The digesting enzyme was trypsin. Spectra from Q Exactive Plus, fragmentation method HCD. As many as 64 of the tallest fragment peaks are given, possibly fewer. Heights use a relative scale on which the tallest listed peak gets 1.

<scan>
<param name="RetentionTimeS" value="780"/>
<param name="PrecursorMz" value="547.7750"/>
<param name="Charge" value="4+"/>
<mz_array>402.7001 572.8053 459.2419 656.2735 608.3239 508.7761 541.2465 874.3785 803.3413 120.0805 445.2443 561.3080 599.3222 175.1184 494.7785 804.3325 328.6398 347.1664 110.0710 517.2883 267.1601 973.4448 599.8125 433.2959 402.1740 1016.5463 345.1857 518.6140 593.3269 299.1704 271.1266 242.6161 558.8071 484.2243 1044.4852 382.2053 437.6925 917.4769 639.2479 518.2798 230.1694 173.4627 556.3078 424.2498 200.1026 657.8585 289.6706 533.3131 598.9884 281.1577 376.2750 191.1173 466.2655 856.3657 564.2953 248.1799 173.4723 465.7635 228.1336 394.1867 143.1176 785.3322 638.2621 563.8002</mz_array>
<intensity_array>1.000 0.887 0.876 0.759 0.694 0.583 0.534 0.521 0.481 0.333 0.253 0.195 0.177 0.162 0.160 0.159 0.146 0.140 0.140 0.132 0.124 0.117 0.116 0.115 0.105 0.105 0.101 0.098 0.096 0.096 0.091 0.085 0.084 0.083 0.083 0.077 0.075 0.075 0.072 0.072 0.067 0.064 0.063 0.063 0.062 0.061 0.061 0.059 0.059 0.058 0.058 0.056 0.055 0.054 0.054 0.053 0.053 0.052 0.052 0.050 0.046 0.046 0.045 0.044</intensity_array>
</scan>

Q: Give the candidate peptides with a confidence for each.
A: (tmt)-HGHQDLVQAVAFN(deam)GHGDR - 0.99

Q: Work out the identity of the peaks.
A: 402.7001 -> b(5)++ | 572.8053 -> b(8)++ | 459.2419 -> b(6)++ | 656.2735 -> y(6) | 608.3239 -> b(9)++ | 508.7761 -> b(7)++ | 541.2465 -> y(5) | 874.3785 -> y(8) | 803.3413 -> y(7) | 120.0805 -> imm(F) | 561.3080 -> b(3) | 599.3222 -> b(9)-H2O++ | 175.1184 -> y(1) | 328.6398 -> y(6)++ | 347.1664 -> y(3) | 110.0710 -> imm(H) | 973.4448 -> y(9) | 599.8125 -> b(9)-NH3++ | 402.1740 -> y(7)++ | 1016.5463 -> b(7) | 345.1857 -> b(4)++ | 299.1704 -> int VQA | 271.1266 -> y(5)++ | 242.6161 -> y(4)++ | 484.2243 -> y(4) | 1044.4852 -> y(10) | 382.2053 -> b(8)+++ | 437.6925 -> y(8)++ | 917.4769 -> b(6) | 639.2479 -> y(6)-NH3 | 230.1694 -> tag ion | 424.2498 -> b(2) | 200.1026 -> int QA | 657.8585 -> b(10)++ | 533.3131 -> a(3) | 281.1577 -> b(3)++ | 856.3657 -> y(8)-H2O | 564.2953 -> b(8)-NH3++ | 228.1336 -> int VQ | 394.1867 -> b(5)-NH3++ | 785.3322 -> y(7)-H2O | 638.2621 -> y(6)-H2O | 563.8002 -> b(8)-H2O++

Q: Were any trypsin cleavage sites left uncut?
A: None present.